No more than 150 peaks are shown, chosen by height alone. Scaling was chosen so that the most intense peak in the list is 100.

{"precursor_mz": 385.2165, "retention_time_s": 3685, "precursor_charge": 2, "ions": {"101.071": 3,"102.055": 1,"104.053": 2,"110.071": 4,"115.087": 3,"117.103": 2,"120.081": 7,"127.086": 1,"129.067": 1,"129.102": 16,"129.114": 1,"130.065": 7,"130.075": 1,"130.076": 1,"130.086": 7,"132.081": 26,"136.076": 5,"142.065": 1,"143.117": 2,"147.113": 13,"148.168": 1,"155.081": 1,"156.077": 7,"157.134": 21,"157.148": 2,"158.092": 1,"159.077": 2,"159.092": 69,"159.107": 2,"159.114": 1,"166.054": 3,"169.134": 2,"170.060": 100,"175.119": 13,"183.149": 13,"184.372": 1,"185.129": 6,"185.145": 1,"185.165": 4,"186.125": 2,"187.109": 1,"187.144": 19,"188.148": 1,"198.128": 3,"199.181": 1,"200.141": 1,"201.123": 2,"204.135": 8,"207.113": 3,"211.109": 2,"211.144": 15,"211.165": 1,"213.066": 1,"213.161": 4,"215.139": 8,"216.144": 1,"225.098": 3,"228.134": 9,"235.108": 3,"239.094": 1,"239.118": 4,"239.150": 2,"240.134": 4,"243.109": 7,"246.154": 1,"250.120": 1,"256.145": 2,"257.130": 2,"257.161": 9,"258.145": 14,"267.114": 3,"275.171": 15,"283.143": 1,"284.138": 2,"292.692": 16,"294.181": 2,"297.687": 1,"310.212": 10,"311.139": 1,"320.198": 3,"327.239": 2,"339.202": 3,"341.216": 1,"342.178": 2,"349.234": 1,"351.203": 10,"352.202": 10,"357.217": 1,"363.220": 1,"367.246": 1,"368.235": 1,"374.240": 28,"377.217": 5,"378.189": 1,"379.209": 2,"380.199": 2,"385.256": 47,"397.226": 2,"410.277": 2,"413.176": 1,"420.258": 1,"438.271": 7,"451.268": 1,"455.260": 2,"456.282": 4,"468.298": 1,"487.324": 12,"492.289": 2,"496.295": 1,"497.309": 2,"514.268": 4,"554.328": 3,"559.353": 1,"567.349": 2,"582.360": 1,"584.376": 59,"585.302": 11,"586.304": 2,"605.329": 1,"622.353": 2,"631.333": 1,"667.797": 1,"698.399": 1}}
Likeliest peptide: ALAYFGK [90%]
PTMs: none
Elemental formula: C38H56N8O9
Precursor mass error: +1.8 ppm
Matched intensity: 14%
Backbone bonds with an ion: 5 of 6
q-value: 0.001
Order taken from the database: A1-L2
Annotation: 120.081 -> immonium F | 129.102 -> y1-H2O | 130.086 -> y1-NH3 | 136.076 -> immonium Y | 147.113 -> y1 | 157.134 -> a2 | 185.129 -> b2 | 186.125 -> y2-H2O | 187.109 -> y2-NH3 | 204.135 -> y2 | 351.203 -> y3 | 514.268 -> y4 | 585.302 -> y5 | 586.304 -> y5+i

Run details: The digesting enzyme was trypsin. The peptide ions were fragmented by HCD.